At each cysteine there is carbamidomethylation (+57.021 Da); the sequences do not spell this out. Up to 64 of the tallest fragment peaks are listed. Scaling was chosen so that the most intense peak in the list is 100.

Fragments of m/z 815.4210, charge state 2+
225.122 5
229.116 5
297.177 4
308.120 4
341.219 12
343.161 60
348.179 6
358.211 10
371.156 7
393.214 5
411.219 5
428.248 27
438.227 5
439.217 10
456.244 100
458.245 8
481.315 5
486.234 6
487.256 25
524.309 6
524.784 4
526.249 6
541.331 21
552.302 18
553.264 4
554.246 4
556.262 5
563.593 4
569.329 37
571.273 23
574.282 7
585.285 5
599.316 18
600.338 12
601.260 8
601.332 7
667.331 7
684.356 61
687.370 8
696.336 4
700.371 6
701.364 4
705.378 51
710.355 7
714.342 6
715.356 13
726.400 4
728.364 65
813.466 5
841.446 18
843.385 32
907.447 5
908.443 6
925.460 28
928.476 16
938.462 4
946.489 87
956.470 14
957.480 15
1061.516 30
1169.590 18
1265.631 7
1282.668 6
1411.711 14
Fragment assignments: 229.116: b2, 341.219: internal NLI, 343.161: b3, 348.179: y3, 358.211: internal PFL, 428.248: a4, 439.217: b4-NH3, 456.244: b4, 486.234: internal PGSPF, 487.256: internal PFLE, 541.331: a5, 552.302: b5-NH3, 569.329: b5, 599.316: internal PGSPFL, 600.338: internal PFLEL, 667.331: b6-NH3, 684.356: b6, 687.370: y6-H2O, 705.378: y6, 907.447: b9-H2O, 908.443: b9-NH3, 925.460: b9, 928.476: y9-H2O, 946.489: y9, 1061.516: y10, 1169.590: b11, 1265.631: b12-NH3, 1282.668: b12, 1411.711: b13
Assignment: IDNLIDPGSPFLELS
Probability correct: 0.99
Elemental formula: C74H116N16O25; Monoisotopic mass: 1628.8298 Da; Bonds covered: 9 of 14; Source protein: Methylcrotonoyl-CoA carboxylase beta chain, mitochondrial (MCCC2, Q9HCC0); Protein positions: 87-101; Organism: Homo sapiens; Precursor neutral mass: 1628.827 Da

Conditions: The material is from Homo sapiens. Recorded for this sample: strain: FreeStyle 293-F; material: cells; treatment: glucagon (1-29); dose: 1 µM; time: 10 min. Protein digestion was performed with trypsin.